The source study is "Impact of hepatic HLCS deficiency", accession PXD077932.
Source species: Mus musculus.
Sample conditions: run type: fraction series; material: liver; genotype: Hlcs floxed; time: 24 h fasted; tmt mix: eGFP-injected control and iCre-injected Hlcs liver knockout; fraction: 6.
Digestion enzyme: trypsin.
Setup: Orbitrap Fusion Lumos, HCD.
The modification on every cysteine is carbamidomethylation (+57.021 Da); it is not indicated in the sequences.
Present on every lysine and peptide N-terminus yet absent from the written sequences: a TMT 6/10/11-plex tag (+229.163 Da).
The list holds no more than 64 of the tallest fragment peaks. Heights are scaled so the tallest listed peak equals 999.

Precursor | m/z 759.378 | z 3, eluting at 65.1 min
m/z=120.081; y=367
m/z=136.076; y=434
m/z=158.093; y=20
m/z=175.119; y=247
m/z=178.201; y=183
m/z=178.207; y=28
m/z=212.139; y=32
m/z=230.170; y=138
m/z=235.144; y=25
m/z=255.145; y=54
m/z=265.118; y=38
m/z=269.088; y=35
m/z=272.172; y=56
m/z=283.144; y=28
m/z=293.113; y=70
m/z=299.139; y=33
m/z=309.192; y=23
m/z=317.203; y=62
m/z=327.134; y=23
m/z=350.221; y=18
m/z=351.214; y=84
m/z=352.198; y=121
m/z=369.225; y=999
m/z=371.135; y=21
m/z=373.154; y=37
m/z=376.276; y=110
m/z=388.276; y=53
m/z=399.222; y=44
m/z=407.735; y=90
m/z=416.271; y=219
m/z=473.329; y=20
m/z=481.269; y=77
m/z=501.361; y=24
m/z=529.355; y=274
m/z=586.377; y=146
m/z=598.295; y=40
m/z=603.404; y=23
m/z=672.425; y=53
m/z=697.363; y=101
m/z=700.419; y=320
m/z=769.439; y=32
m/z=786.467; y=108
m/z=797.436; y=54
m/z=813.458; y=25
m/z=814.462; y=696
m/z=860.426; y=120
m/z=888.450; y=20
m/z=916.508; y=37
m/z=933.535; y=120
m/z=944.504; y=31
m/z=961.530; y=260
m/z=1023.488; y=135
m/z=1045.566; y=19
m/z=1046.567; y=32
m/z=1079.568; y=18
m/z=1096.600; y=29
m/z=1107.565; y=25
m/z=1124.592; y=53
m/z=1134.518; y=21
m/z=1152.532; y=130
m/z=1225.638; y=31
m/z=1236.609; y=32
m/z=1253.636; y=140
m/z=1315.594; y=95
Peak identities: immonium F at 120.081 | immonium Y at 136.076 | y1-NH3 at 158.093 | y1 at 175.119 | whole tag at 230.170 | y2-NH3 at 255.145 | int(YE-CO) at 265.118 | y2 at 272.172 | int(YE) at 293.113 | int(YY-CO) at 299.139 | b1 at 317.203 | int(YY) at 327.134 | y3-H2O at 351.214 | y3-NH3 at 352.198 | y3 at 369.225 | a2 at 388.276 | b2 at 416.271 | a3 at 501.361 | b3 at 529.355 | b4 at 586.377 | y5 at 598.295 | a5 at 672.425 | y6 at 697.363 | b5 at 700.419 | a6 at 786.467 | b6-NH3 at 797.436 | b6 at 814.462 | y7 at 860.426 | a7 at 933.535 | b7-NH3 at 944.504 | b7 at 961.530 | y8 at 1023.488 | a8 at 1096.600 | b8-NH3 at 1107.565 | b8 at 1124.592 | y9-H2O at 1134.518 | y9 at 1152.532 | a9 at 1225.638 | b9-NH3 at 1236.609 | b9 at 1253.636 | y10 at 1315.594
Sequence: SVLGNNFYEYYVNDPPR (0.99)
Monoisotopic mass: 2275.1112 Da
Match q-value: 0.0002
Taxon: Mus musculus
Precursor neutral mass: 2275.112 Da